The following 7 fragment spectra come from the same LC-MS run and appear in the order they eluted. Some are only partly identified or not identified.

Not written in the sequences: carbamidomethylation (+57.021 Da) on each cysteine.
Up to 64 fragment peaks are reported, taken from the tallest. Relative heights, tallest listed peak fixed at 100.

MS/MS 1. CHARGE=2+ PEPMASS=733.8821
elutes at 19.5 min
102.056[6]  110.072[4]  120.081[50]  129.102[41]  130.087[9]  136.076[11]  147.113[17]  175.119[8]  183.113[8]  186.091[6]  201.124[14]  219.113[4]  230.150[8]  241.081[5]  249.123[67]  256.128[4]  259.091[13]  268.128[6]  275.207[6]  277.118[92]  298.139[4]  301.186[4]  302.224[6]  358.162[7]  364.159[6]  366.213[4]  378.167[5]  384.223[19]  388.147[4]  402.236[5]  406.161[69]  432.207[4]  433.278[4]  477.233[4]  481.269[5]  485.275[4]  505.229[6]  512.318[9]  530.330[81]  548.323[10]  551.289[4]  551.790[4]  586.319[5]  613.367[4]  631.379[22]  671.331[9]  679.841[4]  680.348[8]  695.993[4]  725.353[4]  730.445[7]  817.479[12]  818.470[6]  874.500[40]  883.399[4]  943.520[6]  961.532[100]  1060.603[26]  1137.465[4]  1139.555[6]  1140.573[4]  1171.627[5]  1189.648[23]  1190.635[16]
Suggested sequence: FEEVSGSVTPGTKK selected as M+1 (prob. 99%)
Matched intensity: 83%
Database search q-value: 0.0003
Peak assignments: y10 = 961.532 | b2 = 277.118 | y5 = 530.330 | b3 = 406.161 | a2 = 249.123 | imm F = 120.081 | y1-H2O = 129.102 | y9 = 874.500 | y11 = 1060.603 | y12 = 1189.648 | y6 = 631.379 | PGTK internal = 384.223 | y1 = 147.113 | VT internal = 201.124 | EE internal = 259.091 | y8 = 817.479 | y1-NH3 = 130.087 | y5-H2O = 512.318 | VT-H2O internal = 183.113 | TK internal = 230.150 | y7 = 730.445 | EEV internal = 358.162 | imm E = 102.056 | b4 = 505.229 | y10-H2O = 943.520 | y2 = 275.207 | y12-H2O = 1171.627 | y12-H2O²⁺ = 586.319 | EE-H2O internal = 241.081 | y10²⁺ = 481.269 | a3 = 378.167 | a4 = 477.233 | TPG internal = 256.128 | y4 = 433.278 | y6-H2O = 613.367 | b3-H2O = 388.147

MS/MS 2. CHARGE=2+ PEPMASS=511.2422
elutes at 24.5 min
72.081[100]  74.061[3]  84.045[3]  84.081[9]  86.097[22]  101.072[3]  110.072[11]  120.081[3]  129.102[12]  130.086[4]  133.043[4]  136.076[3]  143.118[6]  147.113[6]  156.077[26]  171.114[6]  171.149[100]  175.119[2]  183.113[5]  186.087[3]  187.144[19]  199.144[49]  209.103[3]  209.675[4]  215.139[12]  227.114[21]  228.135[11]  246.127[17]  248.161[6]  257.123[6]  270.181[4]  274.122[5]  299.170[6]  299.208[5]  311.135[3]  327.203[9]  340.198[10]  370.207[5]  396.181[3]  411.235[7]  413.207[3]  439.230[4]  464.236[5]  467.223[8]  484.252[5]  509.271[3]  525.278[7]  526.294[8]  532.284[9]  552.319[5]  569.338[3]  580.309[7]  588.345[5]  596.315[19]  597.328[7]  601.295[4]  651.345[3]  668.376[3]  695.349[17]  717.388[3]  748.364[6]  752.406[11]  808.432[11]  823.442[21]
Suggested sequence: CLFHSETK (prob. 75%)
Peak assignments: imm L/I = 86.097 | a2 = 246.127 | y1-H2O = 129.102 | imm H = 110.072 | imm K-NH3 = 84.081 | y1 = 147.113 | y6 = 748.364 | y2 = 248.161 | y4 = 464.236 | b2 = 274.122 | y1-NH3 = 130.086 | y5 = 601.295 | a1 = 133.043 | imm F = 120.081 | imm T = 74.061 | imm E-H2O = 84.045

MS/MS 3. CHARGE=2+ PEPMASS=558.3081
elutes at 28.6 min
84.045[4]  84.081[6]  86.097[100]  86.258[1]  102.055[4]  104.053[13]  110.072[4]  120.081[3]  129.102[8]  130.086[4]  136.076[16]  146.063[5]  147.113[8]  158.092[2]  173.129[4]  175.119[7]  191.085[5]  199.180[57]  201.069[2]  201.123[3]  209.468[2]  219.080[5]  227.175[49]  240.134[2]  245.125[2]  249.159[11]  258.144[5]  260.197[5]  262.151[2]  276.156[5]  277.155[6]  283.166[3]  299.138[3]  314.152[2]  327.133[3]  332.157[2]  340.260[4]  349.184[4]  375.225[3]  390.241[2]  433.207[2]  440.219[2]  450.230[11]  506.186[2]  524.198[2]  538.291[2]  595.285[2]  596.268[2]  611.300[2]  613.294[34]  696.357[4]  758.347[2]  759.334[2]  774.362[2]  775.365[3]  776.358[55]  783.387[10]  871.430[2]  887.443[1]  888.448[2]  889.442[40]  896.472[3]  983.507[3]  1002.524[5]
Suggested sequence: LLIYYTSSR (prob. 75%)
Peak assignments: imm L/I = 86.097 | a2 = 199.180 | y6 = 776.358 | b2 = 227.175 | y7 = 889.442 | y5 = 613.294 | imm Y = 136.076 | IY-CO internal = 249.159 | y4 = 450.230 | y1 = 175.119 | IY internal = 277.155 | y8 = 1002.524 | b3 = 340.260 | y3 = 349.184 | YY-CO internal = 299.138 | YY internal = 327.133 | y4-NH3 = 433.207 | y2-NH3 = 245.125 | y6-H2O = 758.347 | y5-NH3 = 596.268 | y6-NH3 = 759.334 | y3-NH3 = 332.157 | y5-H2O = 595.285 | y7-H2O = 871.430 | IYY internal = 440.219 | LIY internal = 390.241 | y1-NH3 = 158.092 | y2 = 262.151

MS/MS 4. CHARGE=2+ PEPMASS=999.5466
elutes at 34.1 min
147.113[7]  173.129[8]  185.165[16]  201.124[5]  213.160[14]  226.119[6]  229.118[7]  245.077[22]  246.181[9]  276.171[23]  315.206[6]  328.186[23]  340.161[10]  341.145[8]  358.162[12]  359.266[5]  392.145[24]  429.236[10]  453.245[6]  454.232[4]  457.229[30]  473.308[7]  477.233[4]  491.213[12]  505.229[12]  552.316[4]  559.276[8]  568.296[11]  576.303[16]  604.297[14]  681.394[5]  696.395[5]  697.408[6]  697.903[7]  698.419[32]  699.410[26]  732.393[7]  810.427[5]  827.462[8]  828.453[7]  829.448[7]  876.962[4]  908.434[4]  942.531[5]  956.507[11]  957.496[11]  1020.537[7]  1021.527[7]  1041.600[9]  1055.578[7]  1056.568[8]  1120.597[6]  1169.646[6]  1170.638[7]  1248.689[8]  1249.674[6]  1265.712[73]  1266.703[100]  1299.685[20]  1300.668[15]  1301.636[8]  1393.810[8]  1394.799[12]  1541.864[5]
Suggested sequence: VLDEFKPLVEEPQ[Deamidated]NLVK (prob. 80%) / VLDEFKPLVEEPQN[Deamidated]LVK (prob. 15%)
Peak assignments under the best match: y11 = 1266.703 | b4 = 457.229 | y6 = 699.410 | DEF internal = 392.145 | b3 = 328.186 | FK internal = 276.171 | DE internal = 245.077 | b11 = 1299.685 | a5 = 576.303 | a2 = 185.165 | b5 = 604.297 | b2 = 213.160 | y12 = 1394.799 | LDEF internal = 505.229 | LDE internal = 358.162 | y8 = 957.496 | PLVEE internal = 568.296 | a4 = 429.236 | b9 = 1041.600 | y2 = 246.181 | y9 = 1056.568 | y11-H2O = 1248.689 | PQ[Deamidated]N internal = 341.145 | y1 = 147.113 | LD internal = 229.118 | y4 = 473.308 | b7 = 829.448 | y7 = 828.453 | b10 = 1170.638 | b6 = 732.393 | y12²⁺ = 697.903 | y10 = 1169.646 | y11-NH3 = 1249.674 | LD-CO internal = 201.124 | b8 = 942.531 | y3 = 359.266 | y7-H2O = 810.427 | y13 = 1541.864 | PQ[Deamidated]NL internal = 454.232 | b15²⁺ = 876.962

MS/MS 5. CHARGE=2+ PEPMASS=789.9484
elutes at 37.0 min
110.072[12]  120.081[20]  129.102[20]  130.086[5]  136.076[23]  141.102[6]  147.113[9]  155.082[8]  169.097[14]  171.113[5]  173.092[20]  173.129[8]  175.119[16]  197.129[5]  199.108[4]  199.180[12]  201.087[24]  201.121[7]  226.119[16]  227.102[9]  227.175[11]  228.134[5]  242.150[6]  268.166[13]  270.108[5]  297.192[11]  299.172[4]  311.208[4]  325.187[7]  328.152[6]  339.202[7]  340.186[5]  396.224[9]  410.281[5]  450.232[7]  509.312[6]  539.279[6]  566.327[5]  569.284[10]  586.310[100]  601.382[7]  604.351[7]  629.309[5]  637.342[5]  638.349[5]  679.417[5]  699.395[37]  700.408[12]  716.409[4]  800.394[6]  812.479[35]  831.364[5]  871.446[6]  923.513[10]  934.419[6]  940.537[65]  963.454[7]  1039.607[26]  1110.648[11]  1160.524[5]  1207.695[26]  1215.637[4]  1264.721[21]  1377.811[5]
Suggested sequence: AELGPAVQLLPWQR selected as M+1 (prob. 99%)
Matched intensity: 70%
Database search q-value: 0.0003
Peak assignments: y4 = 586.310 | y7 = 940.537 | y5 = 699.395 | y6 = 812.479 | y8 = 1039.607 | y10 = 1207.695 | b2 = 201.087 | y11 = 1264.721 | a2 = 173.092 | y1 = 175.119 | GPA internal = 226.119 | PA internal = 169.097 | LGP internal = 268.166 | LL-CO internal = 199.180 | LL internal = 227.175 | y9 = 1110.648 | y4-NH3 = 569.284 | y7-NH3 = 923.513 | PAVQ internal = 396.224 | GP internal = 155.082 | LGPA internal = 339.202 | b5-H2O = 450.232 | y10²⁺ = 604.351 | GPAV internal = 325.187 | PAVQL internal = 509.312 | b6 = 539.279 | PA-CO internal = 141.102 | QL internal = 242.150 | y12 = 1377.811 | LG internal = 171.113 | b7 = 638.349 | VQ internal = 228.134 | AVQ internal = 299.172

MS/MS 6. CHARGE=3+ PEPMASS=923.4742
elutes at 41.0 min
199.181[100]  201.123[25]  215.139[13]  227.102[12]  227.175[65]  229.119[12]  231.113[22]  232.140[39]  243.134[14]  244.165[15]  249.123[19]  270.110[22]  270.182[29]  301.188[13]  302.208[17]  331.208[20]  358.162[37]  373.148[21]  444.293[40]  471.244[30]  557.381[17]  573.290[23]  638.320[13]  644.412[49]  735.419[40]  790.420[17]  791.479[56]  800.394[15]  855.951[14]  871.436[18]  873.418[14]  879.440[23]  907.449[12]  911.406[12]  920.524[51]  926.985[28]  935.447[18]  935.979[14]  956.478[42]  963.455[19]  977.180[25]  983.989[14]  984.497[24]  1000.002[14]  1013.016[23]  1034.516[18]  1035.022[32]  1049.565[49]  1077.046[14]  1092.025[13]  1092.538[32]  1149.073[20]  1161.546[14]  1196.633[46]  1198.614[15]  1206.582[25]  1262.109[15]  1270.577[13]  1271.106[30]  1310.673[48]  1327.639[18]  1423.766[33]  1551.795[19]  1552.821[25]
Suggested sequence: ILEDLDTN[Deamidated]GDKQLNFEEFSILVGR selected as M+2 (prob. 55%) / ILEDLDTNGDKQ[Deamidated]LNFEEFSILVGR selected as M+2 (prob. 25%) / ILEDLDTNGDKQLNFEEFSILVGR selected as M+3 (prob. 5%)
Peak assignments under the best match: a2 = 199.181 | b2 = 227.175 | y7 = 791.479 | y8 = 920.524 | y6 = 644.412 | y9 = 1049.565 | y11 = 1310.673 | y10 = 1196.633 | y4 = 444.293 | y2 = 232.140 | LED internal = 358.162 | y12 = 1423.766 | y18²⁺+i = 1035.022 | b4 = 471.244 | LVG internal = 270.182 | SI internal = 201.123 | y17²⁺+i = 984.497 | y3 = 331.208 | y13 = 1551.795 | y18²⁺ = 1034.516 | y5 = 557.381 | y22-NH3²⁺ = 1262.109 | b7 = 800.394 | y17²⁺ = 983.989 | LE internal = 243.134 | LE-CO internal = 215.139 | y19²⁺ = 1092.025 | DL internal = 229.119

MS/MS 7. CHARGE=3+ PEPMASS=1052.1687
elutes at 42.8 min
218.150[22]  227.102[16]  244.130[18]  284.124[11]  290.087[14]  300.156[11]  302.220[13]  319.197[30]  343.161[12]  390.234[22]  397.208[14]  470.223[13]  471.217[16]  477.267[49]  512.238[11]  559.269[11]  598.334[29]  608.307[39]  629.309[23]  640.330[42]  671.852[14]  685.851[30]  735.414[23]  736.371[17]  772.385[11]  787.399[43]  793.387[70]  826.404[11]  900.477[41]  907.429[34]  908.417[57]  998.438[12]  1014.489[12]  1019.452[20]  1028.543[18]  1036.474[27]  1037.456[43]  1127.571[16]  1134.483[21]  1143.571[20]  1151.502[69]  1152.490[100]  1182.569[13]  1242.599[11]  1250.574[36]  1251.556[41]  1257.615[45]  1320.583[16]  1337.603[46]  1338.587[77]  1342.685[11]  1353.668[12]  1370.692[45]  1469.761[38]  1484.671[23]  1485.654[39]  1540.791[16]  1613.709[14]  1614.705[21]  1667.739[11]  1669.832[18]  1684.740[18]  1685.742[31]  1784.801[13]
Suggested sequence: KDPEGLFLQDNIVAEFSVDEN[Deamidated]GQMSATAK (prob. 95%)
Matched intensity: 72%
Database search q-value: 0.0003
Peak assignments: y11 = 1152.490 | y13 = 1338.587 | y8 = 793.387 | y9 = 908.417 | y5 = 477.267 | b12 = 1370.692 | b11 = 1257.615 | y10 = 1037.456 | b7 = 787.399 | b6 = 640.330 | b8 = 900.477 | y12 = 1251.556 | y6 = 608.307 | y14 = 1485.654 | b13 = 1469.761 | y16 = 1685.742 | b12²⁺ = 685.851 | y3 = 319.197 | b11²⁺ = 629.309 | y4 = 390.234 | y2 = 218.150 | y11-H2O = 1134.483 | y15 = 1614.705 | y10-H2O = 1019.452 | b10 = 1143.571 | b15 = 1669.832 | b9 = 1028.543 | b2 = 244.130 | y7 = 736.371 | y13-H2O = 1320.583 | b2-NH3 = 227.102 | b14 = 1540.791 | LQDN internal = 471.217 | PEGL internal = 397.208 | b4 = 470.223 | y17 = 1784.801 | DNI internal = 343.161 | b12-NH3 = 1353.668 | y16-H2O = 1667.739 | PEG internal = 284.124 | EGL internal = 300.156

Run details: The specimen is from Ursus arctos arctos. Recorded for this sample: material: blood plasma (EDTA); extract: 50K MWCO filter permeate. The digest was prepared with trypsin. Mass spectrometer Q Exactive HF, fragmentation HCD.